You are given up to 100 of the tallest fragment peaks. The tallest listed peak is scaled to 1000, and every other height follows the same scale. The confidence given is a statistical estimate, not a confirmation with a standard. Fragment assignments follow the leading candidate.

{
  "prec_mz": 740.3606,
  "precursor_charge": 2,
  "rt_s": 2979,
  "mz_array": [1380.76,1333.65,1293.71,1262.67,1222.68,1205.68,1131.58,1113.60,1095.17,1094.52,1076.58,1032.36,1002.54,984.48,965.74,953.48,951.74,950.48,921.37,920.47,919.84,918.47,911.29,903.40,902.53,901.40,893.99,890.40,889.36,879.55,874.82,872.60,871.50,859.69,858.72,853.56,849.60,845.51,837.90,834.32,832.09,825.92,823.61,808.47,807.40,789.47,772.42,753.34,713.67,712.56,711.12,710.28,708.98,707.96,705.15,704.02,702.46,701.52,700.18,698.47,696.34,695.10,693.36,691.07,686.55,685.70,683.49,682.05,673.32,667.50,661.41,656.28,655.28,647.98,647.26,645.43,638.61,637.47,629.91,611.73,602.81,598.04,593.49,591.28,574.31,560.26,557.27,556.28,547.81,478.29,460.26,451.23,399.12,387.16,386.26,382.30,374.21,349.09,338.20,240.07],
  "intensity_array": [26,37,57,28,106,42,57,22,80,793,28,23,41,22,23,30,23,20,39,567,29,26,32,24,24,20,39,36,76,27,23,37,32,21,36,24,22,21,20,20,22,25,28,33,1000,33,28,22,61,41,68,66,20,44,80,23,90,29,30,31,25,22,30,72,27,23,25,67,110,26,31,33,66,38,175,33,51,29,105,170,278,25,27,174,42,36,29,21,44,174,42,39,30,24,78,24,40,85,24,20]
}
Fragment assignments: 807.40 y7; 1094.52 y9; 920.47 y8; 602.81 y10-H2O^2+; 647.26 y11^2+; 478.29 y4; 591.28 y5; 611.73 y10^2+; 673.32 b6; 1222.68 y10; 702.46 y6-H2O; 349.09 y3; 386.26 b4; 889.36 b8; 655.28 b6-H2O; 1131.58 b10; 1293.71 y11; 460.26 y4-H2O; 574.31 y5-NH3; 1002.54 b9; 921.37 y8 M+1; 1333.65 b12; 560.26 b5; 890.40 b8 M+1; 808.47 y7 M+1; 789.47 y7-H2O; 871.50 b8-H2O; 1076.58 y9-H2O; 1262.67 b11; 387.16 b4 M+1; 902.53 y8-H2O; 984.48 b9-H2O; 1113.60 b10-H2O; 240.07 b3-H2O
Best hit: VSAQC[Propionamide]LSEIEMAK
Confidence: probable
PTMs: propionamide on C5
Calculated mass: 1478.7109 Da
Precursor mass error: -2.9 ppm
Intensity explained: 67%
Bond coverage: 10 of 12

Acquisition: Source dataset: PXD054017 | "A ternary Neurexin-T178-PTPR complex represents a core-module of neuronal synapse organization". Species listed for the study: Mus musculus and Rattus norvegicus. Conditions of this sample: material: brain membrane fraction; treatment: affinity purification with anti-TAFA2; method: Orbitrap Elite, CID top10. Digestion enzyme: trypsin. Fragmentation was done with CID. Fragments were measured at unit resolution, so match them within 0.5 m/z.